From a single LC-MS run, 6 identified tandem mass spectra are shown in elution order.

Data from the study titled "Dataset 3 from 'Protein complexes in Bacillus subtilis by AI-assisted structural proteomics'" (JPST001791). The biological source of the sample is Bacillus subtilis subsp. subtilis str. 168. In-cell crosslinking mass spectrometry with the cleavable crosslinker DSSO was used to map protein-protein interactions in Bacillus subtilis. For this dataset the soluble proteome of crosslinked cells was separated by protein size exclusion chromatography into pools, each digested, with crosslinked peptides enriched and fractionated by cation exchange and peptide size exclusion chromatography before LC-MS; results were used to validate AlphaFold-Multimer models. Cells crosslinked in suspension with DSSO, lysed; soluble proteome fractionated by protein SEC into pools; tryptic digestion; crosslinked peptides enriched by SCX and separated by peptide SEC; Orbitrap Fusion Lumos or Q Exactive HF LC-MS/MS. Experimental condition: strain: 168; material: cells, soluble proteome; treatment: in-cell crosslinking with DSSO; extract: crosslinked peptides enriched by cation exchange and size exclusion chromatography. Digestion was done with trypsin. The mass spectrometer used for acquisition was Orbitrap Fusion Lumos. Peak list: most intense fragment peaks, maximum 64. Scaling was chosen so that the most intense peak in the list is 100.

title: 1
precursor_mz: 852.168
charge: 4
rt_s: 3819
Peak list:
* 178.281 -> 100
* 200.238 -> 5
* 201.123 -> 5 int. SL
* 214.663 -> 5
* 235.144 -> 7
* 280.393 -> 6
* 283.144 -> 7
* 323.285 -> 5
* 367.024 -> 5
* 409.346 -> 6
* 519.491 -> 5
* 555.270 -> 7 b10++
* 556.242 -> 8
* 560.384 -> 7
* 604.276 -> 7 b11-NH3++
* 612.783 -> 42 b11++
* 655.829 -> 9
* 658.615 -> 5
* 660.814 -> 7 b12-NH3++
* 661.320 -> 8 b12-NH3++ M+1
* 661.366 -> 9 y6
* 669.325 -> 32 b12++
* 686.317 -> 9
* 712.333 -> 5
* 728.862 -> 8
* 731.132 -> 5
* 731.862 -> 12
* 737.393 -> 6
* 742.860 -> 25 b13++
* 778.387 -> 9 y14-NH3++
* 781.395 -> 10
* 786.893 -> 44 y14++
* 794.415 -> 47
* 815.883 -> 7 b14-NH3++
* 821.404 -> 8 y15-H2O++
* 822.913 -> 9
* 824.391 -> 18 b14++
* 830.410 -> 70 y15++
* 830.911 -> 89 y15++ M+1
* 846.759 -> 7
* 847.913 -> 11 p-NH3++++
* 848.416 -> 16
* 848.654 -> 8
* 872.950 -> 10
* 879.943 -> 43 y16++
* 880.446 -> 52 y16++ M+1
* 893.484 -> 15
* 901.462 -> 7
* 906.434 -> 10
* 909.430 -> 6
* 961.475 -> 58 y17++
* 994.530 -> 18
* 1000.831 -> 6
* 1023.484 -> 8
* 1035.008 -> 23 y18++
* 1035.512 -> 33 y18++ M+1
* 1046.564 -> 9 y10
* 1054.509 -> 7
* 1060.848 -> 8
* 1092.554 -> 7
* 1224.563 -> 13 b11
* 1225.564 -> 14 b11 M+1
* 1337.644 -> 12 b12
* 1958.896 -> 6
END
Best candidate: INSQTNHNSLDLFYVSPEYHSQGIGLSAWK
Probability: 90%
Competing matches: -

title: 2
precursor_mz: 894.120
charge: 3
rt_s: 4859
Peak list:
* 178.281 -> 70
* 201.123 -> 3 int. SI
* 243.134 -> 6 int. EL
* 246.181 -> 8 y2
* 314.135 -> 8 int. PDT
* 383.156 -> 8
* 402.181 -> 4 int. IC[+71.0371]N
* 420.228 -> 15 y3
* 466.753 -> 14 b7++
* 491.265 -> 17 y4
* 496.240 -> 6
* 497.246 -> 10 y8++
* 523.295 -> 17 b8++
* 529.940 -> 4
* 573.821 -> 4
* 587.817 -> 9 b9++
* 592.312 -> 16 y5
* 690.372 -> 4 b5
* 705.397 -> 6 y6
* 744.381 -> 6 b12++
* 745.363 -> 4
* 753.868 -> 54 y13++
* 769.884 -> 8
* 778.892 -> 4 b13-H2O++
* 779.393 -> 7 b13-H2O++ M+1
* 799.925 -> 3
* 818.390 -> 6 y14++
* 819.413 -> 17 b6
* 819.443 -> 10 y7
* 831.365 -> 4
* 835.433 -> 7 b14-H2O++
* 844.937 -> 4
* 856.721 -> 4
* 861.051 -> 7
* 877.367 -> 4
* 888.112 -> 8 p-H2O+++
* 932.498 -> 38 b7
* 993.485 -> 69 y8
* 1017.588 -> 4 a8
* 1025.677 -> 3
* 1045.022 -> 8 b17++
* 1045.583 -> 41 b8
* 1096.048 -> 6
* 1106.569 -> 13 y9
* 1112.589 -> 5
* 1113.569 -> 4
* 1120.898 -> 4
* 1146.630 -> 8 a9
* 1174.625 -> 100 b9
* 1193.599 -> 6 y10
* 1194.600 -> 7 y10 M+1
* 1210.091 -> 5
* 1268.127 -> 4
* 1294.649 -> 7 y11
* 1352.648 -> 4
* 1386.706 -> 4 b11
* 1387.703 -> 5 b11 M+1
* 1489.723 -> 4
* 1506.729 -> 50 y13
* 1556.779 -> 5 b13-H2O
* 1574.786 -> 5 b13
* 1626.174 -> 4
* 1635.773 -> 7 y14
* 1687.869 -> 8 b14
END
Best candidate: RVWFTELLEPDTSIC[+71.0371]NLTAC[+71.0371]VK
Probability: 90%
Competing matches: -

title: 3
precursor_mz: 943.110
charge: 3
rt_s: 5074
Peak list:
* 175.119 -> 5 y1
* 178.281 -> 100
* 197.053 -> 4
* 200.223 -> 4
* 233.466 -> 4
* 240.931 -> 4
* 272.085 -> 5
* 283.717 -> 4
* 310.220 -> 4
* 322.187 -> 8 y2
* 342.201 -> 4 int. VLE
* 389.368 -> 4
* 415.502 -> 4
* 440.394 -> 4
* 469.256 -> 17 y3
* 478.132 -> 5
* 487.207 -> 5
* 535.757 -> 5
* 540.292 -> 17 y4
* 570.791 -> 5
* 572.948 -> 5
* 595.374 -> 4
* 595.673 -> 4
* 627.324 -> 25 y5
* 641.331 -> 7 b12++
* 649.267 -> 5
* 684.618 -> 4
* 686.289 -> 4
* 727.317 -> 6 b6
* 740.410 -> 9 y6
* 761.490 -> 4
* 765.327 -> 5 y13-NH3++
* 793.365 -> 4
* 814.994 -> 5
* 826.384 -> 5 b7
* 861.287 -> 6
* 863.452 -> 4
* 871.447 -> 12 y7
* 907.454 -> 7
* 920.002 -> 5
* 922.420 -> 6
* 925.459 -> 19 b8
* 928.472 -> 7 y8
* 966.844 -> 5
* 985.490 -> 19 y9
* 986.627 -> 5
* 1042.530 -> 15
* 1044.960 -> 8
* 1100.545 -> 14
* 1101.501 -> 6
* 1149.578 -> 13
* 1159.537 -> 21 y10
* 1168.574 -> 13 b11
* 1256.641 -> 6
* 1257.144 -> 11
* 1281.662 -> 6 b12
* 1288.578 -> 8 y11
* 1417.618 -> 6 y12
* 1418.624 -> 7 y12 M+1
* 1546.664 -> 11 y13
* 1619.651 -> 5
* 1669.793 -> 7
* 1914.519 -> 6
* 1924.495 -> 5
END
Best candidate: FNHQAEVVSGVLEEEC[+71.0371]GGMLSAFFR
Probability: 90%
Competing matches: -

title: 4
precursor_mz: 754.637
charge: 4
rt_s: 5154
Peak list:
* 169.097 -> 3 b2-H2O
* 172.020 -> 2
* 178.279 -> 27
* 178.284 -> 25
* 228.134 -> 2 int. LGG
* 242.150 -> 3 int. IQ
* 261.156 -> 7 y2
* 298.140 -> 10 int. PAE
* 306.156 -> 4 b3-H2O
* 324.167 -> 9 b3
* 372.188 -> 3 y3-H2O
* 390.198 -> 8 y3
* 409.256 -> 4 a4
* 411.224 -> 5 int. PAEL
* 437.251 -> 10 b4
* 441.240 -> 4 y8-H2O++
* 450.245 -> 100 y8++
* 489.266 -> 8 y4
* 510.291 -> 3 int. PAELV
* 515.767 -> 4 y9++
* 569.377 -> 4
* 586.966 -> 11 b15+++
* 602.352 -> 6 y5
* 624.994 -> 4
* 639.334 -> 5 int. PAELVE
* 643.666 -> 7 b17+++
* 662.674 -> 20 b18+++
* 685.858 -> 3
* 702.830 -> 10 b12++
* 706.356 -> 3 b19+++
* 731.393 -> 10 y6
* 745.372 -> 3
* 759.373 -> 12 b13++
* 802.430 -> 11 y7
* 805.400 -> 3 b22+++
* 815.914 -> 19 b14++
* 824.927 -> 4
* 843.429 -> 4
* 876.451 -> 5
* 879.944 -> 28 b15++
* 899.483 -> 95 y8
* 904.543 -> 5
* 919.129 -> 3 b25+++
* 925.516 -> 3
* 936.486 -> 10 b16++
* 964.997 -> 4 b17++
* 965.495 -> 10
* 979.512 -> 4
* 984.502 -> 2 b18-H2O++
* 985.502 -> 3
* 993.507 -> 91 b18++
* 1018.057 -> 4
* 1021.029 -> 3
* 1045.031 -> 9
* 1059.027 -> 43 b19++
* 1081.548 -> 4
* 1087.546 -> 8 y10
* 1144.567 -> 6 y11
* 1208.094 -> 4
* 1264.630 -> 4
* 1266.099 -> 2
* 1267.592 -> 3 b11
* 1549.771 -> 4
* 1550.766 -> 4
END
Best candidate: VSHLPDDQFLDHIIQLGGMPAELVENK
Probability: 99%
Competing matches: -

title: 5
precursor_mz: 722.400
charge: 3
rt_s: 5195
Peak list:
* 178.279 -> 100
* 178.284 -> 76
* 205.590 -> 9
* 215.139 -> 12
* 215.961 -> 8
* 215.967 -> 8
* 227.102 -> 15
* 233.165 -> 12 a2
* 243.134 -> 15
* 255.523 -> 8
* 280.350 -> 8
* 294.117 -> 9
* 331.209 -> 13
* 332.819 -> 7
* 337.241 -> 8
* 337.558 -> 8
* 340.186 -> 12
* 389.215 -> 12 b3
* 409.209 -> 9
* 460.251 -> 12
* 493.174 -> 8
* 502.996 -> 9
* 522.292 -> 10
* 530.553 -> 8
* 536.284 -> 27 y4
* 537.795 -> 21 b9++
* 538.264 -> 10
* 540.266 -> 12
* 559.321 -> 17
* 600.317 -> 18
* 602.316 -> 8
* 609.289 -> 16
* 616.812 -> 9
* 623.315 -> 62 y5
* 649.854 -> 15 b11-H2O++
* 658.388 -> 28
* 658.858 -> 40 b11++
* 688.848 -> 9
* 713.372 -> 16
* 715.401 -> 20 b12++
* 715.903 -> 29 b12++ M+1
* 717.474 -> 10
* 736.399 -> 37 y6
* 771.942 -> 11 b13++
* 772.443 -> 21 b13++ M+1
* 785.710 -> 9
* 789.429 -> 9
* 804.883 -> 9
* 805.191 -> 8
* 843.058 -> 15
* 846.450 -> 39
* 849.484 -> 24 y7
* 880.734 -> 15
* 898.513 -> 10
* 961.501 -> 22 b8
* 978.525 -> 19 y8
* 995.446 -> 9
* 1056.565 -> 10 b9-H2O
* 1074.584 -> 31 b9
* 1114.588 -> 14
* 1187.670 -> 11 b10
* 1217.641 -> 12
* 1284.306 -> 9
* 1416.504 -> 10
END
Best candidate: LFQSKEDLLLELLSFNQK
Probability: 90%
Competing matches: -

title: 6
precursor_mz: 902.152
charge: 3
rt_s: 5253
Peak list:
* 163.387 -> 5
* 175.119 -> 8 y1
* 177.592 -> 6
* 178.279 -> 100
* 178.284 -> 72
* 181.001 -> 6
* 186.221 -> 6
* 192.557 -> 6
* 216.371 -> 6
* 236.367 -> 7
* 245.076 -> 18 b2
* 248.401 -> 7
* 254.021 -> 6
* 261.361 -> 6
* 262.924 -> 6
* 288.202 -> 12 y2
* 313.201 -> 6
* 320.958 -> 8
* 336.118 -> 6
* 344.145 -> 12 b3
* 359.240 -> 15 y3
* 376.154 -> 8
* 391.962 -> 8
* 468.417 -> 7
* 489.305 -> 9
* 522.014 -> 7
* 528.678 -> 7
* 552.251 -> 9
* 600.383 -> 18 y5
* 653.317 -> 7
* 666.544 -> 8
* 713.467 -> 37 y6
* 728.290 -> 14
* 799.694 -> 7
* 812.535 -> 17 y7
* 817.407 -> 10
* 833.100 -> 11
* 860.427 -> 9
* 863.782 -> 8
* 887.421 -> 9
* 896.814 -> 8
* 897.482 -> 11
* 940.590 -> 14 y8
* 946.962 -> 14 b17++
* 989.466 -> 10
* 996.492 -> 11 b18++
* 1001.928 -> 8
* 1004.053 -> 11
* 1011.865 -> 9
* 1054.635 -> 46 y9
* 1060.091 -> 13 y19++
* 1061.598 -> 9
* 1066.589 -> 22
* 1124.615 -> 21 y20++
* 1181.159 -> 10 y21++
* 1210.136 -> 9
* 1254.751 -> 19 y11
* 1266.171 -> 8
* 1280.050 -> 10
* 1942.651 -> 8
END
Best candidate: EDVIEINC[+71.0371]HGGIVTVNQVLQLALR
Probability: 90%
Competing matches: -